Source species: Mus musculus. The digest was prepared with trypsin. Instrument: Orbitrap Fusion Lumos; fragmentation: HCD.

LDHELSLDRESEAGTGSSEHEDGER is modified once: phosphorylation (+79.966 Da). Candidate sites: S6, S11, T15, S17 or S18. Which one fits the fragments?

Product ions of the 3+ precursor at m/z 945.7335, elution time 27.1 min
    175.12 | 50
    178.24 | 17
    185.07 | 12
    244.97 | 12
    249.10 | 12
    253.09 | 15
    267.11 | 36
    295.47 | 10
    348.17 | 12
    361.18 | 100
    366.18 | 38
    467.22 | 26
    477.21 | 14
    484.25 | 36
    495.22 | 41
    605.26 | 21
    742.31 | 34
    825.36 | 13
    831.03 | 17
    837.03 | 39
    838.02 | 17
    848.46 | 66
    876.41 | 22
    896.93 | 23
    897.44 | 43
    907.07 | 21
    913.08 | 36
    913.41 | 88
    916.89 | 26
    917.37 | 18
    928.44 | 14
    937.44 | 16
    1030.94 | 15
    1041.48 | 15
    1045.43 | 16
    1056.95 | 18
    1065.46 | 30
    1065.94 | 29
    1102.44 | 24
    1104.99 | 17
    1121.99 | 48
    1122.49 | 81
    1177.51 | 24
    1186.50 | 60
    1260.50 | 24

S6, not S11, is consistent with y(17)++ at 916.89 and y(19)++ at 1030.94. Agreement with y(17)++ at 916.89, y(19)++ at 1030.94 and y(12) at 1260.50 is found for S6 but not for T15. The assignment to S6 agrees with y(17)++ at 916.89, y(10) at 1102.44 and y(12) at 1260.50, while the assignment to S17 does not. S6 is the site: LDHELS[Phospho]LDRESEAGTGSSEHEDGER.

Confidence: 99%
Annotation: y(1) at 175.12; y(3) at 361.18; y(5) at 605.26; y(6) at 742.31; y(9) at 1045.43; y(10) at 1102.44; y(12) at 1260.50; y(17)++ at 916.89; y(19)++ at 1030.94; b(3) at 366.18; b(4) at 495.22; y(20)-H3PO4++ at 1065.46; y(21)-H3PO4++ at 1121.99; y(22)-H3PO4++ at 1186.50; b(3)-H2O at 348.17; b(4)-H2O at 477.21; a(4) at 467.22; p-H3PO4+++ at 913.08; internal HE-H2O at 249.10; internal DH at 253.09; internal HE at 267.11; p-H3PO4+++ 13C at 913.41; y(21)-H3PO4++ 13C at 1122.49